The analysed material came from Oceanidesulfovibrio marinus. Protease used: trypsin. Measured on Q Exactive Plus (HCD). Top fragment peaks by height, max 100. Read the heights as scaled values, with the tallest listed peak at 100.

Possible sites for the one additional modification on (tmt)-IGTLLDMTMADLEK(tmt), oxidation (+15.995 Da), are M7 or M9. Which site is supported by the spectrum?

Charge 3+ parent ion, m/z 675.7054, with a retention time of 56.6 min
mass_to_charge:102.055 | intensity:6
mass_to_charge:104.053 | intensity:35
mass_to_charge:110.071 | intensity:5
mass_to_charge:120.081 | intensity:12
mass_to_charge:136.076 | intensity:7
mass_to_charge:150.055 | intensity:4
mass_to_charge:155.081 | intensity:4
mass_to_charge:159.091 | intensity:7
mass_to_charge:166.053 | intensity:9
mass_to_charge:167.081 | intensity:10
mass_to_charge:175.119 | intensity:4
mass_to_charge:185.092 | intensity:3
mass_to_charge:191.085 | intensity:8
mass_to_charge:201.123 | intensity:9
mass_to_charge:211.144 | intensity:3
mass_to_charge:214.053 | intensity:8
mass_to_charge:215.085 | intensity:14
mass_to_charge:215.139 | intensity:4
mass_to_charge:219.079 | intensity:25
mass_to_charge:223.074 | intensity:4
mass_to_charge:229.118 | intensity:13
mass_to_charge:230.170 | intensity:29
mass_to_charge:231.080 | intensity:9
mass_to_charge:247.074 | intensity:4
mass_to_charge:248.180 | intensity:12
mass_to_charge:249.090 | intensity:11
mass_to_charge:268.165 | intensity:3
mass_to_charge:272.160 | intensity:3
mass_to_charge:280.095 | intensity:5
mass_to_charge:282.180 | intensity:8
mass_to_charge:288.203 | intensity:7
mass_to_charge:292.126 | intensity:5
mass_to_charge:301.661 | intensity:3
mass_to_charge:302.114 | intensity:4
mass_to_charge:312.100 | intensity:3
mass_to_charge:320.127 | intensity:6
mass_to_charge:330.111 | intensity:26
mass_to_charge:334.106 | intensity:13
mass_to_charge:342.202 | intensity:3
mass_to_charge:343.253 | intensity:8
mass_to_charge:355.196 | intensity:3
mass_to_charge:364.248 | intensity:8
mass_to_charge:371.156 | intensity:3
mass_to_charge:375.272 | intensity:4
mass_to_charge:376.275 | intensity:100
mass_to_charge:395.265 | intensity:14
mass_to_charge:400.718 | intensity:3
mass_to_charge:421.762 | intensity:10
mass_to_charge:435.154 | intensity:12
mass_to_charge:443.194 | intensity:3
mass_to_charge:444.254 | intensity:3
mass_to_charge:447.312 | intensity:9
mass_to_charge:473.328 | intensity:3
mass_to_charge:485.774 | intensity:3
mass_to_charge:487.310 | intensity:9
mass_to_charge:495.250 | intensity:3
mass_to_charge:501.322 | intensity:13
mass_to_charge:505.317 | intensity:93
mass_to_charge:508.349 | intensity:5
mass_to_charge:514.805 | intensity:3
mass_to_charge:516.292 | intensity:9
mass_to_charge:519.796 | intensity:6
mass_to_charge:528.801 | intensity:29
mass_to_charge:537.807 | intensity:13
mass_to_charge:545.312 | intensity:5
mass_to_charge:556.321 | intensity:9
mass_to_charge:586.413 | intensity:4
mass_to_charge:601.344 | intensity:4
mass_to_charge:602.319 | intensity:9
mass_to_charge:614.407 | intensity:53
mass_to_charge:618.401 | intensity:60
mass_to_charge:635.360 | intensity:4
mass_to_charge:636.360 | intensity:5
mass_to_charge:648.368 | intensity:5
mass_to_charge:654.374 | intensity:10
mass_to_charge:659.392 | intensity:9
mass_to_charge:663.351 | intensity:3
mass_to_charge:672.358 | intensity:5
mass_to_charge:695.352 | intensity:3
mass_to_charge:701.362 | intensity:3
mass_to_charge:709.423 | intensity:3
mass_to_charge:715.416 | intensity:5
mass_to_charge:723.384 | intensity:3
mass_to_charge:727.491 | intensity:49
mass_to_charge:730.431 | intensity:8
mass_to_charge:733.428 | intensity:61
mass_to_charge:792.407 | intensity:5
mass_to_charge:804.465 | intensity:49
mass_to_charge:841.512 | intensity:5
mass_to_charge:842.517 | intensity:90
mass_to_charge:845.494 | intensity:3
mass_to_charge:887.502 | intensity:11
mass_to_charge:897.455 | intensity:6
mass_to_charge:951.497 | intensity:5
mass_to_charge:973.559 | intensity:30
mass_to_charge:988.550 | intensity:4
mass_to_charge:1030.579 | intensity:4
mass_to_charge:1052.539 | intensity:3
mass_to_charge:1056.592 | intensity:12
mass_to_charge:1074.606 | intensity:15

The ion evidence from y6+ at 951.497, b7+ at 973.559 and b8+ at 1074.606 matches a modified M9 and not a modification on M7. M9 carries the modification: (tmt)-IGTLLDMTM(ox)ADLEK(tmt).

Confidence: 0.99
Explained peaks: 102.06 imm(E), 104.05 imm(M), 191.09 int(M(ox)A-CO), 201.12 int(LD-CO), 215.14 int(TL), 219.08 int(M(ox)A), 229.12 int(LD), 230.17 intact tag, 231.08 int(TM(ox)-H2O), 247.07 int(DM), 249.09 int(TM(ox)), 272.16 int(GTL), 302.11 int(TM(ox)A-H2O), 320.13 int(TM(ox)A), 334.11 int(M(ox)AD), 342.20 int(LLD), 343.25 b1+, 376.28 y1+, 435.15 int(TM(ox)AD), 473.33 a3+, 487.31 y2-H2O+, 501.32 b3+, 505.32 y2+, 586.41 a4+, 614.41 b4+, 618.40 y3+, 654.37 prec-CH4SO+++, 715.42 y4-H2O+, 727.49 b5+, 733.43 y4+, 804.47 y5+, 842.52 b6+, 887.50 y6-CH4SO+, 951.50 y6+, 973.56 b7+, 988.55 y7-CH4SO+, 1052.54 y7+, 1056.59 b8-H2O+, 1074.61 b8+